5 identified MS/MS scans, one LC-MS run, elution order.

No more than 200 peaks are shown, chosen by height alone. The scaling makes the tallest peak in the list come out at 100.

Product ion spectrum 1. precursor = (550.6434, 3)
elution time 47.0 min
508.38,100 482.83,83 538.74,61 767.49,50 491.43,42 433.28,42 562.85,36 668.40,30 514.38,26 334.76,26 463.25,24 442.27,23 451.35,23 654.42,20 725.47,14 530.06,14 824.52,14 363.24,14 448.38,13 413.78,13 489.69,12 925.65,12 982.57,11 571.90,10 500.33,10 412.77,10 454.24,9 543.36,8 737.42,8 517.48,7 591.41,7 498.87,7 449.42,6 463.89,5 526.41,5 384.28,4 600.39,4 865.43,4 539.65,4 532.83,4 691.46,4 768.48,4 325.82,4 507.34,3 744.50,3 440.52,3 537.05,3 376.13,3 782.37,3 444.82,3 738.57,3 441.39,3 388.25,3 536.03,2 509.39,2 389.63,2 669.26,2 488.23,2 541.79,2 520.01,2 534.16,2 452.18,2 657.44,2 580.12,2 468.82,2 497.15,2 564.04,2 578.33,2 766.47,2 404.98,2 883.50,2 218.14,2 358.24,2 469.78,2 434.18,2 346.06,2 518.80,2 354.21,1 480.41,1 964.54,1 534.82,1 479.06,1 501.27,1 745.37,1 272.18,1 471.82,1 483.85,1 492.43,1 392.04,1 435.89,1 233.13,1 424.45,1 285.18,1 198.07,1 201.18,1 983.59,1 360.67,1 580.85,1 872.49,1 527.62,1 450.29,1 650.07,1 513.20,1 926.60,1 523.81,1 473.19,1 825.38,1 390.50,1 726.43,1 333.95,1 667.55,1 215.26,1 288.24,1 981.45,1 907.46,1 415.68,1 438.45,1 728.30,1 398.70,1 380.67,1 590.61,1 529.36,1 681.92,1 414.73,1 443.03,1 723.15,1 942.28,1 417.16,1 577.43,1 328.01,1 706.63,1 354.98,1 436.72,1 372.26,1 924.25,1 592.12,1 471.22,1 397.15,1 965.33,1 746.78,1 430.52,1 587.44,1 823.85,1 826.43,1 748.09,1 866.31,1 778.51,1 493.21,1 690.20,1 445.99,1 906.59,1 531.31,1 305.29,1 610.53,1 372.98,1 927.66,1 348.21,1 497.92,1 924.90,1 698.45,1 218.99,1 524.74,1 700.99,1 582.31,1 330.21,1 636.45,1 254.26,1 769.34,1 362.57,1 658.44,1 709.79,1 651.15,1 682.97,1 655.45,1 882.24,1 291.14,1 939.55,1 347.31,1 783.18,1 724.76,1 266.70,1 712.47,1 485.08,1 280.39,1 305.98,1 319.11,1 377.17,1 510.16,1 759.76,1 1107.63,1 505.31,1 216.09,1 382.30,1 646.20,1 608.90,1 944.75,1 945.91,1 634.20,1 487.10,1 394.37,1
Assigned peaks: 334.76 is y3^2 | 363.24 is y4^2 | 412.77 is b5^2 | 413.78 is y5^2 | 433.28 is y1-18 or y6-18^2 | 442.27 is y6^2 | 451.35 is y1 | 452.18 is y1 iso1 | 454.24 is b6-18^2 | 463.25 is b6^2 or a2 | 482.83 is b7-18^2 | 491.43 is b2 | 492.43 is b2 iso1 | 498.87 is y7^2 | 508.38 is y2 | 509.39 is y2 iso1 | 562.85 is b8-18^2 | 591.41 is b9-18^2 | 600.39 is b9^2 | 654.42 is b3 | 655.45 is b3 iso1 | 668.40 is y3 | 669.26 is y3 iso1 | 725.47 is y4 | 726.43 is y4 iso1 | 767.49 is b4 | 768.48 is b4 iso1 | 824.52 is b5 | 825.38 is b5 iso1 | 925.65 is b6 | 926.60 is b6 iso1 | 982.57 is b7 | 983.59 is b7 iso1
Candidate sequences:
1) [TMTpro]-SVYLGTGC[Carbamidomethyl]GK[TMTpro] | 99%
Theoretical neutral mass: 1648.9104 Da
Precursor error: -1.2 ppm
Protein match: CDKN2A-interacting protein (CDKN2AIP, Q9NXV6)
Organism: Homo sapiens

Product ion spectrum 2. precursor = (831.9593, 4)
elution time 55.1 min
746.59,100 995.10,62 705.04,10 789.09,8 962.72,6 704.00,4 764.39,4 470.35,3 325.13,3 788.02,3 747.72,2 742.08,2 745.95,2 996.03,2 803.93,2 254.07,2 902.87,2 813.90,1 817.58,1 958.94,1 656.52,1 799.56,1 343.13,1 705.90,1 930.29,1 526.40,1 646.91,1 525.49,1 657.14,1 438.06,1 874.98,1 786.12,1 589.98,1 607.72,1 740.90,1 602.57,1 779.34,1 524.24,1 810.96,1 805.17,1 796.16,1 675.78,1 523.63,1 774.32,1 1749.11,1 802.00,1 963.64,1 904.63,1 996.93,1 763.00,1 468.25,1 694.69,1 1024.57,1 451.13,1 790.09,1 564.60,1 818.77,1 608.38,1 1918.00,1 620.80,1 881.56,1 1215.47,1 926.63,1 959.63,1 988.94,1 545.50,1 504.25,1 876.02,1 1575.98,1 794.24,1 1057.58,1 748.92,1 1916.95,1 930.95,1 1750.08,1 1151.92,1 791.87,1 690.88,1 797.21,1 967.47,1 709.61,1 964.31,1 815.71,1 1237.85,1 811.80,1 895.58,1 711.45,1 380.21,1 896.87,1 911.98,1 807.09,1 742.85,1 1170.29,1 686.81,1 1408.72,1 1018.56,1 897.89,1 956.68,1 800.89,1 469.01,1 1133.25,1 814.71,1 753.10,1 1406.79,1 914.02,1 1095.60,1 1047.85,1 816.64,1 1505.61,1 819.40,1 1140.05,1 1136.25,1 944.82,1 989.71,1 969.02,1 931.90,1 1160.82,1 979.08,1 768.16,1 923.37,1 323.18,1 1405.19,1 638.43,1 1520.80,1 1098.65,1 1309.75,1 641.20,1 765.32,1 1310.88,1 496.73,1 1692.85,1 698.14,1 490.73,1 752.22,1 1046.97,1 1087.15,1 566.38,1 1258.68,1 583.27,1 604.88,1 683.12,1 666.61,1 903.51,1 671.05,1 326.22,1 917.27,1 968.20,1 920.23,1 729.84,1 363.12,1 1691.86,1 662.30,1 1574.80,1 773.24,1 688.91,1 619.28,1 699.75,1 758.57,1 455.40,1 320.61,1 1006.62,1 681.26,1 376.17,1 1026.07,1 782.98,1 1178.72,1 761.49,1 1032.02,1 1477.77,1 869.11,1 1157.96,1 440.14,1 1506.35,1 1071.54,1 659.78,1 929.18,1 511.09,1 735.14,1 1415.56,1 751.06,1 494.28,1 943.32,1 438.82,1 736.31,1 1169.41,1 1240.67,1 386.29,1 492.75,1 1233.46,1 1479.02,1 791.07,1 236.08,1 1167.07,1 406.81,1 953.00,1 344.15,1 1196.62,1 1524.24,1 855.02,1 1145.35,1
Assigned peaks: 325.13 is b4-18 | 705.04 is y11^2 | 789.09 is y13^2 | 962.72 is y24^3 | 995.10 is y25^3
Candidate sequences:
1) [Acetyl]-AASAPPPPDK[TMTpro]LEGGGGPAPPPAPPSTGRK[TMTpro] | 90%
Theoretical neutral mass: 3323.8123 Da
Precursor error: -1.3 ppm
Protein match: Pygopus homolog 2 (PYGO2, Q9BRQ0)
Organism: Homo sapiens

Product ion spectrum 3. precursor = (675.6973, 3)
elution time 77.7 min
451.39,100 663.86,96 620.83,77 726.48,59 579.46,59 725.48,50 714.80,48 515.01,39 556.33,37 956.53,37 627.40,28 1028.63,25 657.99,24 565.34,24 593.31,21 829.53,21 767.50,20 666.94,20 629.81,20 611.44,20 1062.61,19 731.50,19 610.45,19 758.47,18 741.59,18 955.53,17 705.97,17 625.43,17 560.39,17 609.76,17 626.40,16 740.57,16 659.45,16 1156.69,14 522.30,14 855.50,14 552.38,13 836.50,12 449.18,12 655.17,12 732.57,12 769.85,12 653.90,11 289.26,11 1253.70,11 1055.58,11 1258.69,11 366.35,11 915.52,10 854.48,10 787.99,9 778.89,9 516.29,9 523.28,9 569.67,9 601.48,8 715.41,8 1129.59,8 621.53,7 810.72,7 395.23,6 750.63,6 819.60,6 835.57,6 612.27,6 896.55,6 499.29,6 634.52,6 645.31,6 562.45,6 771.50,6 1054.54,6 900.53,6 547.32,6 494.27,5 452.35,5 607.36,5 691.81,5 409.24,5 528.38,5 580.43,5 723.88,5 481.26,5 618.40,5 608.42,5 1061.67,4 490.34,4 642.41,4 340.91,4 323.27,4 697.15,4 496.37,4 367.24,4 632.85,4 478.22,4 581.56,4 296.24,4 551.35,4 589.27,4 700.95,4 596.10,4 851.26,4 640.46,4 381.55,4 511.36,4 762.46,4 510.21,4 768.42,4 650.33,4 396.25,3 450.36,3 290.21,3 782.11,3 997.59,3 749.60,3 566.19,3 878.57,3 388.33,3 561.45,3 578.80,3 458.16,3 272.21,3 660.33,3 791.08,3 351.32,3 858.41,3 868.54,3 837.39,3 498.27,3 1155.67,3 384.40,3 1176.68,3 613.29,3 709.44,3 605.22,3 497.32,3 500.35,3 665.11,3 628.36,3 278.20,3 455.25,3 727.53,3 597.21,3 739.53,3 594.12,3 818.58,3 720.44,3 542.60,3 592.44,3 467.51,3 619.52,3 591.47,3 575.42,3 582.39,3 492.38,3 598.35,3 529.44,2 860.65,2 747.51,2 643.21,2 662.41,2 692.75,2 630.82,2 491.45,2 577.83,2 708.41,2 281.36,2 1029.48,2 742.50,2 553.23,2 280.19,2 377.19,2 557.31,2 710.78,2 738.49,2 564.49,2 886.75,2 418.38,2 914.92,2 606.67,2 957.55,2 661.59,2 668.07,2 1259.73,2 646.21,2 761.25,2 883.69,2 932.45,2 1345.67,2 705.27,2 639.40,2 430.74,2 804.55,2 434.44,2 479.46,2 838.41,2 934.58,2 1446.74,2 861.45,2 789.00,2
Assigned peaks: 451.39 is y1 | 452.35 is y1 iso1 | 515.01 is b7^2 | 565.34 is b8^2 | 579.46 is y2 | 580.43 is y2 iso1 | 620.83 is b9-18^2 | 629.81 is b9^2 | 714.80 is b11-18^2 | 767.50 is y4 | 768.42 is y4 iso1 | 771.50 is b4 | 778.89 is b12-18^2 | 787.99 is b12^2 | 858.41 is b5 | 896.55 is y5 | 915.52 is b6 | 997.59 is y6 | 1028.63 is b7 | 1029.48 is b7 iso1 | 1129.59 is b8 | 1258.69 is b9 | 1259.73 is b9 iso1 | 1345.67 is b10 | 1446.74 is b11
Candidate sequences:
1) [TMTpro]-SMFTSGLTESTQK[TMTpro] | 99%
Theoretical neutral mass: 2024.0745 Da
Precursor error: -2.2 ppm
Protein match: Kelch repeat and BTB domain-containing protein 8 (KBTBD8, Q8NFY9)
Organism: Homo sapiens

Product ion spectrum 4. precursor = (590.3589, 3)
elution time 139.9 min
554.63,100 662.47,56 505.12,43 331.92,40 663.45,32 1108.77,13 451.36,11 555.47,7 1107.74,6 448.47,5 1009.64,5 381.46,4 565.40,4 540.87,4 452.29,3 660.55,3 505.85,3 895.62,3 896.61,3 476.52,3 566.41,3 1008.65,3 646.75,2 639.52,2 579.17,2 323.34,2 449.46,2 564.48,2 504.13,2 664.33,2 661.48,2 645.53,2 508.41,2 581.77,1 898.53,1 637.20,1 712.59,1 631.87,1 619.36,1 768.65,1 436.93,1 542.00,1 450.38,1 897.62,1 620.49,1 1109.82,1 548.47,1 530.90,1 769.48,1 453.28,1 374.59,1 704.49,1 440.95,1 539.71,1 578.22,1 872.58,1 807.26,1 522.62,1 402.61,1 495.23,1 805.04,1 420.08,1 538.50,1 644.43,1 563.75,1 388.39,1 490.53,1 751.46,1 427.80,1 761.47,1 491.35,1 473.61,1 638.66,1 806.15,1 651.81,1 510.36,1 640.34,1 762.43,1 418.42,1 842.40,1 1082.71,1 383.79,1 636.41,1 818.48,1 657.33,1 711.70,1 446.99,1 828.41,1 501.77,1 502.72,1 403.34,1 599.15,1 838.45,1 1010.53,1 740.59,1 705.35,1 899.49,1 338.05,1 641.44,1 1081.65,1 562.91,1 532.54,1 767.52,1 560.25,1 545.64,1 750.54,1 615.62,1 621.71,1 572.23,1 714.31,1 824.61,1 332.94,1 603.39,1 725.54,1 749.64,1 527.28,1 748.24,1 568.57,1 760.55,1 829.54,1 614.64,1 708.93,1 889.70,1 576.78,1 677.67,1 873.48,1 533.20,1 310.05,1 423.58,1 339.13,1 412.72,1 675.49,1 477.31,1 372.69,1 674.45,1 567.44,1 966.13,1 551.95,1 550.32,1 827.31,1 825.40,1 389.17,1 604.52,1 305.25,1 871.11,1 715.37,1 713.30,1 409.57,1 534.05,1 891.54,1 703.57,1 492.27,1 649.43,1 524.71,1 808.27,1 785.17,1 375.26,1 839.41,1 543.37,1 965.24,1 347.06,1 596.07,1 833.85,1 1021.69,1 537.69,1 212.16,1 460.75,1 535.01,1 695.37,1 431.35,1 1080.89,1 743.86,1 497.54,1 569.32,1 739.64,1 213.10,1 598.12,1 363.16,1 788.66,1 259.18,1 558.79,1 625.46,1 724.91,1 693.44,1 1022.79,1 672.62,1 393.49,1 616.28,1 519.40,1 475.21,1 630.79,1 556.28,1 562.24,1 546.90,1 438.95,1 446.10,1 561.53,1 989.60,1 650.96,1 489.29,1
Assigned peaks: 331.92 is y3^2 | 381.46 is y4^2 | 448.47 is b5^2 | 451.36 is y1 | 505.12 is b6^2 | 554.63 is b7^2 | 662.47 is y3 | 895.62 is b5 | 1008.65 is b6 | 1107.74 is b7
Candidate sequences:
1) [TMTpro]-FLC[Carbamidomethyl]IGLVPNK[TMTpro] | 99%
Theoretical neutral mass: 1768.0566 Da
Precursor error: -1.0 ppm
Protein match: Caspase-10 (CASP10, Q92851)
Organism: Homo sapiens

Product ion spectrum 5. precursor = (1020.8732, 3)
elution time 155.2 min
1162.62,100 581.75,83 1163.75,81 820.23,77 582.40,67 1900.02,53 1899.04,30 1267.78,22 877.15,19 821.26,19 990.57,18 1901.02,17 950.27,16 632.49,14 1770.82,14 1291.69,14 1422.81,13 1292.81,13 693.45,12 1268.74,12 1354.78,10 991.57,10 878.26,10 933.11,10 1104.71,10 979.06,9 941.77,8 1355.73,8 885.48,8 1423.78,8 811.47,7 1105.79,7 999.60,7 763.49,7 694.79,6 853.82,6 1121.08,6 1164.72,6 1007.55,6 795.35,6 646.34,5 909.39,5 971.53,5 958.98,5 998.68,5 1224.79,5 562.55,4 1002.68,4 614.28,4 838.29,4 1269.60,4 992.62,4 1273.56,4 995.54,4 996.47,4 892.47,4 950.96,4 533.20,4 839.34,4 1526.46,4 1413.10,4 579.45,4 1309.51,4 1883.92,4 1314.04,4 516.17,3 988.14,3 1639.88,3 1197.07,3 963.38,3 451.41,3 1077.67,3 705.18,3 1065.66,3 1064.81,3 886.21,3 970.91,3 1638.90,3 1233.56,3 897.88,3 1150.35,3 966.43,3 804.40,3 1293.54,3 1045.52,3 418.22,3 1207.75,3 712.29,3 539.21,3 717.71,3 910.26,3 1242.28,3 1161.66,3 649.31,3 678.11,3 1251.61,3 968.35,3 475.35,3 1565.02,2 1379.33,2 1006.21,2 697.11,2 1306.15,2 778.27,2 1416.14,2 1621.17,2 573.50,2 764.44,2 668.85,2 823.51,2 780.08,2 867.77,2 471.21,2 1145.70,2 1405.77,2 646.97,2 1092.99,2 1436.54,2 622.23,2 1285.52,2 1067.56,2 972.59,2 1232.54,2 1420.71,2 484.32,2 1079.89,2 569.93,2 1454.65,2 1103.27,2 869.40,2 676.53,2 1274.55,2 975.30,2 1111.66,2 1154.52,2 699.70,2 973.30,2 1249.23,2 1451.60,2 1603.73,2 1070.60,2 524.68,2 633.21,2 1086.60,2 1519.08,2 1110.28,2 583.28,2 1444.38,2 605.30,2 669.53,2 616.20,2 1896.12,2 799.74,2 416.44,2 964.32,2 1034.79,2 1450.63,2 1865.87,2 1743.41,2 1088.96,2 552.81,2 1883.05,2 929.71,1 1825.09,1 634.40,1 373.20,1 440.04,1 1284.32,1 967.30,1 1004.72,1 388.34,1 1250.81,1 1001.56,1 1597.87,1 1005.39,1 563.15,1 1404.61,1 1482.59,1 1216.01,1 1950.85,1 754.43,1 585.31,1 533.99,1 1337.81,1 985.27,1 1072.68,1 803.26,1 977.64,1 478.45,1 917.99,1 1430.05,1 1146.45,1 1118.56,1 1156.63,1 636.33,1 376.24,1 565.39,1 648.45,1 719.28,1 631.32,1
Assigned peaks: 418.22 is b1 | 451.41 is y1 | 475.35 is b2 | 579.45 is y2 | 581.75 is y7^2 | 649.31 is b4 | 693.45 is y3 | 820.23 is b13^2 | 950.27 is b15^2 | 979.06 is y14^2 | 990.57 is b7 | 991.57 is b7 iso1 | 1065.66 is y6 | 1104.71 is b8 | 1105.79 is b8 iso1 | 1162.62 is y7 | 1163.75 is y7 iso1 | 1267.78 is b9 | 1268.74 is b9 iso1 | 1291.69 is y8 | 1292.81 is y8 iso1 | 1354.78 is b10 | 1355.73 is b10 iso1 | 1422.81 is y9 | 1423.78 is y9 iso1 | 1638.90 is b13 | 1639.88 is b13 iso1 | 1899.04 is b15
Candidate sequences:
1) [TMTpro]-LGSSDILNYSGNLMEPPFQNQK[TMTpro] | 99%
Theoretical neutral mass: 3059.5883 Da
Precursor error: +3.1 ppm
Protein match: Thioredoxin domain-containing protein 9 (TXNDC9, O14530)
Organism: Homo sapiens

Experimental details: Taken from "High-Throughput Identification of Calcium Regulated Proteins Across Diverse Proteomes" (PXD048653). The sample material stems from Homo sapiens. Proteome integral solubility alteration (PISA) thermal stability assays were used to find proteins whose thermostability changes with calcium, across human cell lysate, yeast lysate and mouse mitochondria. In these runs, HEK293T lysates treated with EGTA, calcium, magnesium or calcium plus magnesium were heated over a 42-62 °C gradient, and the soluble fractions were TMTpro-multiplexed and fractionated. HEK293T lysate mixed with EGTA, CaCl2, MgCl2 or both, heated 42-62 °C, soluble fraction collected; reduced, alkylated, SP3 cleanup, LysC/trypsin digestion, TMTpro labelling, fractionation; Orbitrap Eclipse LC-MS/MS. Sample conditions: strain: HEK293T; material: cell lysate, soluble fraction after heating; treatment: thermal gradient 42-62 °C (PISA); fraction: 2. The proteins underwent trypsin digestion. The peptide ions were fragmented by CID; the mass spectrometer was Orbitrap Eclipse. Fragment tolerance: 0.5 m/z.